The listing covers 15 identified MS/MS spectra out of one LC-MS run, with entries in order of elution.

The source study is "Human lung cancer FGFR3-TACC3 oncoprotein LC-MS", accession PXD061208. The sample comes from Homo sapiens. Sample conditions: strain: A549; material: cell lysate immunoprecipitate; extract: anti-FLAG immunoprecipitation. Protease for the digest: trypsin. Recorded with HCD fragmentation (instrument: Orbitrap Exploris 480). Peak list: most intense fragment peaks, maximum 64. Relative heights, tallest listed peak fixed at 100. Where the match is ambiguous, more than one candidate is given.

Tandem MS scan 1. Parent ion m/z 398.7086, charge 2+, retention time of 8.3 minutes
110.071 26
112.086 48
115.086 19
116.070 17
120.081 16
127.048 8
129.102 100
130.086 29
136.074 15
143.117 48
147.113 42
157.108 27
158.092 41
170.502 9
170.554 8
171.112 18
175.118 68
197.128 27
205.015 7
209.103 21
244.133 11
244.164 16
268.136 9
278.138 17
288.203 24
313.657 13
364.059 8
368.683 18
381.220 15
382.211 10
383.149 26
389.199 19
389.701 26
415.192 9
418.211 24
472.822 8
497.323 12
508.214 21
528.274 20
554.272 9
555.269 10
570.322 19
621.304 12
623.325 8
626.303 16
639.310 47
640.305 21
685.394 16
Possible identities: {"AVAHC[+71.0371]PK": "high, 90%"}
Protein: Pre-mRNA-processing factor 6 (PRPF6, O94906)
Organism: Homo sapiens
Assigned peaks: 110.071 [H immonium] | 129.102 [y1-18] | 130.086 [y1-17] | 143.117 [a2] | 147.113 [y1] | 171.112 [b2] | 244.164 [y2] | 278.138 [y4^2] | 313.657 [y5^2] | 383.149 [internal-AHC[+71.0371]] | 389.701 [precursor-18^2] | 418.211 [y3] | 555.269 [y4] | 626.303 [y5]

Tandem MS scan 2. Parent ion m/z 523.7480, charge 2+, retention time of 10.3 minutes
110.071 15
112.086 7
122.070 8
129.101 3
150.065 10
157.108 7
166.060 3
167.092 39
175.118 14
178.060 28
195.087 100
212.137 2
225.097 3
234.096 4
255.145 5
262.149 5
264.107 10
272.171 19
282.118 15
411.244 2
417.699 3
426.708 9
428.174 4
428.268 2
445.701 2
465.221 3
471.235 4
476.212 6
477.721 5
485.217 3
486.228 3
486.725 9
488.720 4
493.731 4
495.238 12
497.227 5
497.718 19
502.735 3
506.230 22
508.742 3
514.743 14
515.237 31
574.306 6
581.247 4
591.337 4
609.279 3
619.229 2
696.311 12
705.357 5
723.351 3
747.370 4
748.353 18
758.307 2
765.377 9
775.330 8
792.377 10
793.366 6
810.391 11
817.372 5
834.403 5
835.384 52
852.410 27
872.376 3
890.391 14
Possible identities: {"GHSC[+71.0371]YRPR": "high, 90%"}
Protein: Small ribosomal subunit protein eS6 (RPS6, P62753)
Organism: Homo sapiens
Assigned peaks: 110.071 [H immonium] | 112.086 [R-17 immonium] | 157.108 [y1-18] | 167.092 [a2] | 175.118 [y1] | 195.087 [b2] | 225.097 [internal-HS] | 255.145 [y2-17] | 264.107 [b3-18] | 272.171 [y2] | 282.118 [b3] | 411.244 [y3-17] | 417.699 [y6-18^2] | 426.708 [y6^2] | 428.174 [b7-17^2] | 428.268 [y3] | 486.228 [y7-18^2] | 486.725 [y7-17^2] | 495.238 [y7^2] | 514.743 [precursor-18^2] | 515.237 [precursor-17^2] | 574.306 [y4-17] | 581.247 [internal-SC[+71.0371]YR] | 591.337 [y4] | 619.229 [b5] | 748.353 [y5-17] | 758.307 [b6-17] | 765.377 [y5] | 775.330 [b6] | 834.403 [y6-18] | 835.384 [y6-17] | 852.410 [y6] | 872.376 [b7]

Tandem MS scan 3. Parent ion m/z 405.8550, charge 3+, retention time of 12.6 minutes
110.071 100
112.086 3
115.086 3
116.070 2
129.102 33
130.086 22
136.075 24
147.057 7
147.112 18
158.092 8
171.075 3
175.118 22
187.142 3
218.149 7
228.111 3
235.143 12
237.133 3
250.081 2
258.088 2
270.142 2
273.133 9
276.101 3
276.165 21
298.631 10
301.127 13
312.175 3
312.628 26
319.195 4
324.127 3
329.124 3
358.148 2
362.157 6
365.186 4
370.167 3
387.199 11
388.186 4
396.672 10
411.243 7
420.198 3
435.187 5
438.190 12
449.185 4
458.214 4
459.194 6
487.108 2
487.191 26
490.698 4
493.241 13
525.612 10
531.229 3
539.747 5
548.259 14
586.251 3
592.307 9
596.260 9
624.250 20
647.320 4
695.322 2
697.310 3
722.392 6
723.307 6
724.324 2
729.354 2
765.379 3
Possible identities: {"HYGEHVC[+71.0371]TAK": "high, 90%"}
Protein: Myb-binding protein 1A (MYBBP1A, Q9BQG0)
Organism: Homo sapiens
Assigned peaks: 110.071 [H immonium] | 129.102 [y1-18] | 130.086 [y1-17] | 136.075 [Y immonium] | 147.112 [y1] | 218.149 [y2] | 237.133 [internal-HV] | 258.088 [internal-C[+71.0371]T-18] | 273.133 [a2] | 276.101 [internal-C[+71.0371]T] | 301.127 [b2] | 312.628 [b5^2] | 319.195 [y3] | 324.127 [internal-GEH] | 358.148 [b3] | 362.157 [b6^2] | 365.186 [y6^2] | 449.185 [b7^2] | 458.214 [y8^2] | 459.194 [a4] | 487.191 [b4] | 490.698 [b8-18^2] | 493.241 [y4] | 531.229 [y9-17^2] | 539.747 [y9^2] | 592.307 [y5] | 624.250 [b5] | 695.322 [a6] | 723.307 [b6]

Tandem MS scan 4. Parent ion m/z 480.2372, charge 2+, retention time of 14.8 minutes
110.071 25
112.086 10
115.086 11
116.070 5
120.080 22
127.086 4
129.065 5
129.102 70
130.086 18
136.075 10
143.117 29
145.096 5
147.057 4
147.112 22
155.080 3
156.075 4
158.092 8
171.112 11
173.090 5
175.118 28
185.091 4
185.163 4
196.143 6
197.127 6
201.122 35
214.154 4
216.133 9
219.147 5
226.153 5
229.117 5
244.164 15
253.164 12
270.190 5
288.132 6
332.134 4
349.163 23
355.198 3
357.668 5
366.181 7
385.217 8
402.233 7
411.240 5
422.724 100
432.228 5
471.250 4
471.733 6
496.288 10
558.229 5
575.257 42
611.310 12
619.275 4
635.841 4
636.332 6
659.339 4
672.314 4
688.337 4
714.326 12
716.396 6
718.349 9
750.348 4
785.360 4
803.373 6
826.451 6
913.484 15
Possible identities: {"DIRPEC[+71.0371]R": "high, 90%"}
Protein: Nuclear factor 1 C-type (NFIC, P08651)
Organism: Homo sapiens
Assigned peaks: 112.086 [R-17 immonium] | 158.092 [y1-17] | 175.118 [y1] | 201.122 [a2] | 229.117 [b2] | 270.190 [internal-IR] | 288.132 [y4^2] | 332.134 [y2-17] | 349.163 [y2] | 357.668 [y5-17^2] | 366.181 [y5^2] | 385.217 [b3] | 422.724 [y6^2] | 496.288 [internal-IRPE] | 558.229 [y4-17] | 575.257 [y4] | 611.310 [b5] | 714.326 [y5-17] | 785.360 [b6]

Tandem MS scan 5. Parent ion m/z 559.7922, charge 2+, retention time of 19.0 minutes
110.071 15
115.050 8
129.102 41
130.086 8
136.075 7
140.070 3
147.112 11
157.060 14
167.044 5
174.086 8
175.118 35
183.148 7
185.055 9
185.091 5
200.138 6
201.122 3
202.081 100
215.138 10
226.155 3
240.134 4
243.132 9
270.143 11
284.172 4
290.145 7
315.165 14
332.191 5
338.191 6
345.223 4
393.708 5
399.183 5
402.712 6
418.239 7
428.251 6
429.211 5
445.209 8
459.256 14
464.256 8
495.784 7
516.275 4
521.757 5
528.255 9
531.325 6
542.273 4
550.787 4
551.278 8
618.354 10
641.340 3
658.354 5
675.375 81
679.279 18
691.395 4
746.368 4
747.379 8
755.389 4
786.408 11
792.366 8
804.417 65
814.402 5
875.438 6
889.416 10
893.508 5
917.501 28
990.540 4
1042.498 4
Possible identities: {"SNLEGSLKDR": "very high, 99%"}
PTMs: none
Explained intensity: 60%
Protein: Chromodomain-helicase-DNA-binding protein 1 (CHD1, O14646)
Organism: Homo sapiens
Assigned peaks: 174.086 [a2] | 175.118 [y1] | 185.055 [b2-17] | 201.122 [internal-SL] | 202.081 [b2] | 215.138 [internal-LE-28] | 243.132 [internal-LE] | 290.145 [y2] | 315.165 [b3] | 338.191 [y6^2] | 393.708 [y7-18^2] | 402.712 [y7^2] | 418.239 [y3] | 459.256 [y8^2] | 516.275 [y9^2] | 531.325 [y4] | 550.787 [precursor-18^2] | 551.278 [precursor-17^2] | 618.354 [y5] | 658.354 [y6-17] | 675.375 [y6] | 786.408 [y7-18] | 804.417 [y7] | 917.501 [y8]

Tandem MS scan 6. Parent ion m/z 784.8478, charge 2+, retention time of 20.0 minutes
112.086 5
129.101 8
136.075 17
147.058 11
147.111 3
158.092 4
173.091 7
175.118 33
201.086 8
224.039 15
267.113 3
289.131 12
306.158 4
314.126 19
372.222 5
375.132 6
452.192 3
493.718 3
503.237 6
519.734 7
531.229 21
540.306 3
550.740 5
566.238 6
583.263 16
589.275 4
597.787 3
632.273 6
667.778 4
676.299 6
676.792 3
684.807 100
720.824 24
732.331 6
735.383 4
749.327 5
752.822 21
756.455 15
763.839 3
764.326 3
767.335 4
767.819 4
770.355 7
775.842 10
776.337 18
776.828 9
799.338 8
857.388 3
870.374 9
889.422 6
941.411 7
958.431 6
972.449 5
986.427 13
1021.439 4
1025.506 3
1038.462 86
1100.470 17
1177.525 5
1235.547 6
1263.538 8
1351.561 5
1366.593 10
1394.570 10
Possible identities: {"AEC[+71.0371]RPAASENYMR": "high, 90%"}
Protein: General transcription factor IIF subunit 2 (GTF2F2, P13984)
Organism: Homo sapiens
Assigned peaks: 112.086 [R-17 immonium] | 136.075 [Y immonium] | 158.092 [y1-17] | 173.091 [a2] | 175.118 [y1] | 201.086 [b2] | 289.131 [y2-17] | 306.158 [y2] | 375.132 [b3] | 452.192 [y3-17] | 493.718 [b9^2] | 503.237 [a4] | 519.734 [y9^2] | 531.229 [b4] | 550.740 [b10^2] | 566.238 [y4-17] | 583.263 [y4] | 589.275 [y10-17^2] | 597.787 [y10^2] | 632.273 [b11^2] | 676.299 [y11-17^2] | 684.807 [y11^2] | 749.327 [y12^2] | 770.355 [b7] | 775.842 [precursor-18^2] | 776.337 [precursor-17^2] | 799.338 [y6] | 857.388 [b8] | 870.374 [y7] | 941.411 [y8] | 958.431 [a9] | 986.427 [b9] | 1021.439 [y9-17] | 1038.462 [y9] | 1100.470 [b10] | 1177.525 [y10-17] | 1235.547 [a11] | 1263.538 [b11] | 1394.570 [b12]

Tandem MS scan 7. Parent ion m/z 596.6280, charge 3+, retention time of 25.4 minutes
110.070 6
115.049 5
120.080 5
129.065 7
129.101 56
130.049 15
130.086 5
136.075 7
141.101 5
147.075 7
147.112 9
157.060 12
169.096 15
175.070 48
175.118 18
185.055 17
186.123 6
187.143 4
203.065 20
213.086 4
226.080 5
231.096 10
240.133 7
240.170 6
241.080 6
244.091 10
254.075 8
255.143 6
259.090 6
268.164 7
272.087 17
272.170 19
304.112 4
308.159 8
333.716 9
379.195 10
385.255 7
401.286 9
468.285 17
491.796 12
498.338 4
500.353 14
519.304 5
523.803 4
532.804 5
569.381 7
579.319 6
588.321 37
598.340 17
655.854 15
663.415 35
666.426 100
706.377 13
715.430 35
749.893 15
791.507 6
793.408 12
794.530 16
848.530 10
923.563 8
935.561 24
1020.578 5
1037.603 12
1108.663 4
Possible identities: {"DSSSTDSANEKPALIPR": "very high, 99%"}
PTMs: none
Explained intensity: 47%
Protein: SPATS2-like protein (SPATS2L, Q9NUQ6)
Organism: Homo sapiens
Assigned peaks: 141.101 [internal-PA-28] | 169.096 [internal-PA] | 175.070 [a2] | 175.118 [y1] | 185.055 [b2-18] | 203.065 [b2] | 226.080 [internal-NE-18] | 244.091 [internal-NE] | 255.143 [y2-17] | 272.087 [b3-18] | 272.170 [y2] | 304.112 [internal-STD] | 333.716 [y6^2] | 385.255 [y3] | 498.338 [y4] | 519.304 [y9^2] | 598.340 [y11^2] | 655.854 [y12^2] | 666.426 [y6] | 706.377 [y13^2] | 749.893 [y14^2] | 793.408 [y15^2] | 923.563 [y8] | 1020.578 [y9-17] | 1037.603 [y9]

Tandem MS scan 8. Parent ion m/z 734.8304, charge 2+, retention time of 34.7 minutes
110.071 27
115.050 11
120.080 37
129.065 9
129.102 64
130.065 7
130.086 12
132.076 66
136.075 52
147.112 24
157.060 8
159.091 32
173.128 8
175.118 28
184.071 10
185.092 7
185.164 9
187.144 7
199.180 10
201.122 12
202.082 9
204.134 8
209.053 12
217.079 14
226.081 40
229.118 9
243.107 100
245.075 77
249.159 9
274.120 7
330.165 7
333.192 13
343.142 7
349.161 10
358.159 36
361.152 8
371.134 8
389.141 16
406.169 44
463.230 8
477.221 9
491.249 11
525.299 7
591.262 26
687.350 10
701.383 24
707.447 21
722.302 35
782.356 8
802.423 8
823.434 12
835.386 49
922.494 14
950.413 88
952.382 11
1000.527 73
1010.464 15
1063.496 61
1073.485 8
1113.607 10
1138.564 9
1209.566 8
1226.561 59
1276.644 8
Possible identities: {"NQYIDLMNQC[+71.0371]R": "high, 90%"}
Protein: Protein FAM91A1 (FAM91A1, Q658Y4)
Organism: Homo sapiens
Assigned peaks: 136.075 [Y immonium] | 175.118 [y1] | 201.122 [internal-ID-28] | 226.081 [b2-17] | 229.118 [internal-ID] | 243.107 [b2] | 349.161 [y2] | 389.141 [b3-17] | 406.169 [b3] | 477.221 [y3] | 591.262 [y4] | 722.302 [y5] | 835.386 [y6] | 950.413 [y7] | 1063.496 [y8] | 1226.561 [y9]

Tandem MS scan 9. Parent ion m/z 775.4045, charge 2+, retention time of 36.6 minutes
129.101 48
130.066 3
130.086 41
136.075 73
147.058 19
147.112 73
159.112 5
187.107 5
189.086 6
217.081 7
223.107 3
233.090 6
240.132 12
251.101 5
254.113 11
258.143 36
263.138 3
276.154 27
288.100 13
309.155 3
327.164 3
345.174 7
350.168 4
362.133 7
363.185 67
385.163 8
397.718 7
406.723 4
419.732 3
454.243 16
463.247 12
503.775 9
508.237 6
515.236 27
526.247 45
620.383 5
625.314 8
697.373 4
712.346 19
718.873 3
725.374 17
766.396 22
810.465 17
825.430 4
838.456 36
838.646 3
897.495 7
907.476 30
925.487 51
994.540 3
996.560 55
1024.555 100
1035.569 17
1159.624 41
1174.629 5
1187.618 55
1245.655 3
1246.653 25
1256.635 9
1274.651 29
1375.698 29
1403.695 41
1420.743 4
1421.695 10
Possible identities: {"[+42.0106]-AC[+71.0371]ARPLISVYSEK": "high, 90%"}
Protein: Large ribosomal subunit protein uL4 (RPL4, P36578)
Organism: Homo sapiens
Assigned peaks: 129.101 [y1-18] | 130.086 [y1-17] | 136.075 [Y immonium] | 147.112 [y1] | 159.112 [internal-SV-28] | 187.107 [internal-SV] | 189.086 [internal-SE-28] | 217.081 [internal-SE] | 223.107 [internal-YS-28] | 233.090 [internal-YS-18] | 251.101 [internal-YS] | 258.143 [y2-18] | 263.138 [internal-VY] | 276.154 [y2] | 288.100 [b2] | 345.174 [y3-18] | 350.168 [internal-SVY] | 363.185 [y3] | 419.732 [b7^2] | 454.243 [b8-18^2] | 463.247 [b8^2] | 503.775 [b9-18^2] | 508.237 [y4-18] | 515.236 [b4] | 526.247 [y4] | 625.314 [y5] | 697.373 [a6] | 712.346 [y6] | 718.873 [y12^2] | 725.374 [b6] | 766.396 [precursor-18^2] | 810.465 [a7] | 825.430 [y7] | 838.456 [b7] | 897.495 [a8] | 907.476 [b8-18] | 925.487 [b8] | 996.560 [a9] | 1024.555 [b9] | 1035.569 [y9] | 1159.624 [a10] | 1187.618 [b10] | 1246.653 [a11] | 1256.635 [b11-18] | 1274.651 [b11] | 1375.698 [a12] | 1403.695 [b12]

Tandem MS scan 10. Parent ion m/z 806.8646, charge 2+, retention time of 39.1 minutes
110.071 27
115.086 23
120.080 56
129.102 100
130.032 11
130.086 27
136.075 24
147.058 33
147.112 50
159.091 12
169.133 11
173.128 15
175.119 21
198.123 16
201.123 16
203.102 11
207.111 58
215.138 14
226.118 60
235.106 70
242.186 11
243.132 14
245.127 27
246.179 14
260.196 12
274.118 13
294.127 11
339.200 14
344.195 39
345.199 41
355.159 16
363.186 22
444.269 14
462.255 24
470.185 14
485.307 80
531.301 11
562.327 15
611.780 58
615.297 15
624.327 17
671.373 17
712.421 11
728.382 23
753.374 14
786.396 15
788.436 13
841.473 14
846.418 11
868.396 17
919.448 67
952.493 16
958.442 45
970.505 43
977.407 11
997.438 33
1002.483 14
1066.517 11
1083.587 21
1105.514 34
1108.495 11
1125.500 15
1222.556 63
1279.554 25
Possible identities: {"SFVC[+71.0371]FGDDGEPQLK": "high, 90%"}
Protein: Calmodulin-regulated spectrin-associated protein 2 (CAMSAP2, Q08AD1)
Organism: Homo sapiens
Assigned peaks: 120.080 [F immonium] | 129.102 [y1-18] | 130.086 [y1-17] | 147.112 [y1] | 207.111 [a2] | 235.106 [b2] | 242.186 [y2-18] | 260.196 [y2] | 339.200 [internal-PQL] | 355.159 [internal-EPQ] | 485.307 [y4] | 671.373 [y6] | 786.396 [y7] | 958.442 [y9] | 1105.514 [y10] | 1279.554 [y11]

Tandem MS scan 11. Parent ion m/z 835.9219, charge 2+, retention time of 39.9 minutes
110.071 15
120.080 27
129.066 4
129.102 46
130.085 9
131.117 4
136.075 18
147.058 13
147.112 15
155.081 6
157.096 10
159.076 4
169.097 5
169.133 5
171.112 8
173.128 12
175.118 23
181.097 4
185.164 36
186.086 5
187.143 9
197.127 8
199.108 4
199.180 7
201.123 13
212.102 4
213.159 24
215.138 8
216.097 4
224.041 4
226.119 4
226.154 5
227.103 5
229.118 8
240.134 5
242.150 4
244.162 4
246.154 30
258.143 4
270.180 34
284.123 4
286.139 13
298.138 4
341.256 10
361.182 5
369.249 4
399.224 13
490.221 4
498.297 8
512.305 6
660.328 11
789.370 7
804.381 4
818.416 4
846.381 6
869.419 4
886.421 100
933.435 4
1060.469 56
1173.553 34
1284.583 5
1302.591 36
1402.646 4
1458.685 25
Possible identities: {"VIGVELC[+71.0371]PEAVEDAR": "high, 90%"}
Protein: tRNA (uracil-5-)-methyltransferase homolog A (TRMT2A, Q8IZ69)
Organism: Homo sapiens
Assigned peaks: 129.102 [internal-GV-28] | 157.096 [internal-GV] | 171.112 [internal-IG] | 175.118 [y1] | 185.164 [a2] | 199.108 [internal-PE-28] | 201.123 [internal-VE-28] | 213.159 [b2] | 227.103 [internal-PE] | 229.118 [internal-VE] | 246.154 [y2] | 270.180 [b3] | 286.139 [internal-GVE] | 298.138 [internal-PEA] | 341.256 [a4] | 361.182 [y3] | 369.249 [b4] | 399.224 [internal-IGVE] | 490.221 [y4] | 660.328 [y6] | 789.370 [y7] | 886.421 [y8] | 1060.469 [y9] | 1173.553 [y10] | 1284.583 [y11-18] | 1302.591 [y11] | 1458.685 [y13]

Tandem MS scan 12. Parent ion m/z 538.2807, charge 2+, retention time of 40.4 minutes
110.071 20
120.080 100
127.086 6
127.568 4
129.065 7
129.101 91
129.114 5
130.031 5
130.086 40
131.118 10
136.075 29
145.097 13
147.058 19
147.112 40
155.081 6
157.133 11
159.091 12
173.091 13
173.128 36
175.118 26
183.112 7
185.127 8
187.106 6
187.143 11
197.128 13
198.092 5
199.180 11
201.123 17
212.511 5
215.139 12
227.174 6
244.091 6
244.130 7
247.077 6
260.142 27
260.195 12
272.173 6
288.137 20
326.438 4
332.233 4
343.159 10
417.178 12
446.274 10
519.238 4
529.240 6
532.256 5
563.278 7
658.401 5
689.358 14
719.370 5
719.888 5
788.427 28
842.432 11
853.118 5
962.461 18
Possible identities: {"LC[+71.0371]VDQWLK": "high, 90%"}
Protein: E3 SUMO-protein ligase ZNF451 (ZNF451, Q9Y4E5)
Organism: Homo sapiens
Assigned peaks: 129.101 [y1-18] | 130.086 [y1-17] | 147.112 [y1] | 159.091 [W immonium] | 260.142 [a2] | 260.195 [y2] | 288.137 [b2] | 343.159 [internal-VDQ] | 446.274 [y3] | 529.240 [internal-VDQW] | 689.358 [y5] | 788.427 [y6]

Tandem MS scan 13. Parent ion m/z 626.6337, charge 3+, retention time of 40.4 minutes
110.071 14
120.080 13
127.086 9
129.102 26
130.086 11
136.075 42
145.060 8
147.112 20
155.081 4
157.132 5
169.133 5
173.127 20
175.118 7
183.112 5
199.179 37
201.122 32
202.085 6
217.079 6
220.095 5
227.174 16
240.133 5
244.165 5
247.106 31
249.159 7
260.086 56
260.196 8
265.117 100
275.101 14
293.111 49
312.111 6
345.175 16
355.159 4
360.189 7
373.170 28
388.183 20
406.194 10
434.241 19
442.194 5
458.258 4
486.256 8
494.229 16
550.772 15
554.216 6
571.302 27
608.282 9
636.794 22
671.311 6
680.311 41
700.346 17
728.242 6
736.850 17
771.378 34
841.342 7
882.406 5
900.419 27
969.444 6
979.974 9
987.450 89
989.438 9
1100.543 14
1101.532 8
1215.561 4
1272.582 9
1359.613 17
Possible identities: {"EYLLSGDISEAEHC[+71.0371]LK": "high, 90%"}
Protein: Programmed cell death protein 4 (PDCD4, Q53EL6)
Organism: Homo sapiens
Assigned peaks: 110.071 [H immonium] | 129.102 [y1-18] | 130.086 [y1-17] | 136.075 [Y immonium] | 145.060 [internal-SG] | 147.112 [y1] | 173.127 [internal-LS-28] | 183.112 [internal-LS-18] | 199.179 [internal-LL-28] | 201.122 [internal-LS] | 217.079 [internal-SE] | 227.174 [internal-LL] | 260.086 [internal-SGD] | 260.196 [y2] | 265.117 [a2] | 275.101 [b2-18] | 293.111 [b2] | 312.111 [internal-HC[+71.0371]] | 373.170 [internal-LSGD] | 388.183 [b3-18] | 406.194 [b3] | 434.241 [y3] | 494.229 [y8^2] | 550.772 [y9^2] | 571.302 [y4] | 608.282 [y10^2] | 636.794 [y11^2] | 671.311 [y12-18^2] | 680.311 [y12^2] | 700.346 [y5] | 736.850 [y13^2] | 771.378 [y6] | 882.406 [y7-18] | 900.419 [y7] | 969.444 [y8-18] | 987.450 [y8] | 1100.543 [y9] | 1215.561 [y10] | 1272.582 [y11] | 1359.613 [y12]

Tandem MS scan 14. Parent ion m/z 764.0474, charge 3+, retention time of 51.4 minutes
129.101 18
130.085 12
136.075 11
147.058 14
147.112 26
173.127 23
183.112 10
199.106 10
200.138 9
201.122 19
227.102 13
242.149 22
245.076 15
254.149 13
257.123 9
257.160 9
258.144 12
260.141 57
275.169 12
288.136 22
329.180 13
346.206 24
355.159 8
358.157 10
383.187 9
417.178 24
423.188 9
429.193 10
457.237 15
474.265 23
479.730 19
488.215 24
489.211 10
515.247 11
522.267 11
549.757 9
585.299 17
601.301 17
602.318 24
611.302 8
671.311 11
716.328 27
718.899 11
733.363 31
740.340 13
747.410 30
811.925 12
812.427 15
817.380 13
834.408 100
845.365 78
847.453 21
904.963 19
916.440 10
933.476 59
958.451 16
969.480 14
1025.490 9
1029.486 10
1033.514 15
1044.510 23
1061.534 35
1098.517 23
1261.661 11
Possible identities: {"C[+71.0371]IEALDELASLQVTMQQAQK": "high, 90%"}
Protein: PC4 and SFRS1-interacting protein (PSIP1, O75475)
Organism: Homo sapiens
Assigned peaks: 129.101 [y1-18] | 130.085 [y1-17] | 147.058 [a1] | 147.112 [y1] | 173.127 [internal-SL-28] | 183.112 [internal-SL-18] | 201.122 [internal-SL] | 242.149 [internal-LQ] | 245.076 [internal-DE] | 257.123 [internal-QQ] | 257.160 [y2-18] | 258.144 [y2-17] | 260.141 [a2] | 275.169 [y2] | 288.136 [b2] | 329.180 [y3-17] | 346.206 [y3] | 358.157 [internal-LDE] | 417.178 [b3] | 429.193 [internal-EALD] | 457.237 [y4-17] | 474.265 [y4] | 488.215 [b4] | 489.211 [internal-TMQQ] | 522.267 [y9-18^2] | 585.299 [y5-17] | 601.301 [b5] | 602.318 [y5] | 716.328 [b6] | 733.363 [y6] | 817.380 [y7-17] | 834.408 [y7] | 845.365 [b7] | 933.476 [y8] | 958.451 [b8] | 1029.486 [b9] | 1044.510 [y9-17] | 1061.534 [y9] | 1098.517 [b10-18] | 1261.661 [y11]

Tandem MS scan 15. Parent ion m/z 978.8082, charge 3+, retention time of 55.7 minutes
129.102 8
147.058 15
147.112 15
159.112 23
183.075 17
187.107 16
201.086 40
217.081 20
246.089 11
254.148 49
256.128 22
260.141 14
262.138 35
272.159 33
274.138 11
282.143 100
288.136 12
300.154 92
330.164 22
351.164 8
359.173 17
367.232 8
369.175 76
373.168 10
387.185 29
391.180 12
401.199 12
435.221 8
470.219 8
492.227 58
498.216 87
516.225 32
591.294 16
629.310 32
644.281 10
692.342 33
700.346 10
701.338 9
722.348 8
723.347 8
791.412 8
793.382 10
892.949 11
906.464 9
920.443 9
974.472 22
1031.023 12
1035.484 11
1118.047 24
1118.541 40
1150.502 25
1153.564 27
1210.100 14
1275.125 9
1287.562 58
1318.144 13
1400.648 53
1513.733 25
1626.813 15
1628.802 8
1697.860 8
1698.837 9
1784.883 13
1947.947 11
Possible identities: {"[+42.0106]-ASVSELAC[+71.0371]IYSALILHDDEVTVTEDK": "high, 90%"}
Protein: Large ribosomal subunit protein P1 (RPLP1, P05386)
Organism: Homo sapiens
Assigned peaks: 129.102 [y1-18] | 147.112 [y1] | 159.112 [internal-SV-28] | 183.075 [b2-18] | 187.107 [internal-SV] | 201.086 [b2] | 217.081 [internal-SE] | 246.089 [internal-AC[+71.0371]] | 256.128 [internal-SVS-18] | 260.141 [internal-C[+71.0371]I-28] | 262.138 [y2] | 272.159 [a3] | 274.138 [internal-SVS] | 282.143 [b3-18] | 288.136 [internal-C[+71.0371]I] | 300.154 [b3] | 330.164 [internal-SEL] | 359.173 [internal-LAC[+71.0371]] | 369.175 [b4-18] | 373.168 [y3-18] | 387.185 [b4] | 391.180 [y3] | 401.199 [internal-SELA] | 435.221 [internal-IYSA] | 492.227 [y4] | 498.216 [b5-18] | 516.225 [b5] | 591.294 [y5] | 629.310 [b6] | 644.281 [y11^2] | 692.342 [y6] | 700.346 [b7] | 791.412 [y7] | 920.443 [y8] | 974.472 [y17^2] | 1031.023 [y18^2] | 1035.484 [y9] | 1118.047 [y19^2] | 1118.541 [y19^2 isotope] | 1150.502 [y10] | 1153.564 [y20^2] | 1210.100 [y21^2] | 1287.562 [y11] | 1318.144 [y23^2] | 1400.648 [y12] | 1513.733 [y13] | 1626.813 [y14] | 1697.860 [y15] | 1784.883 [y16] | 1947.947 [y17]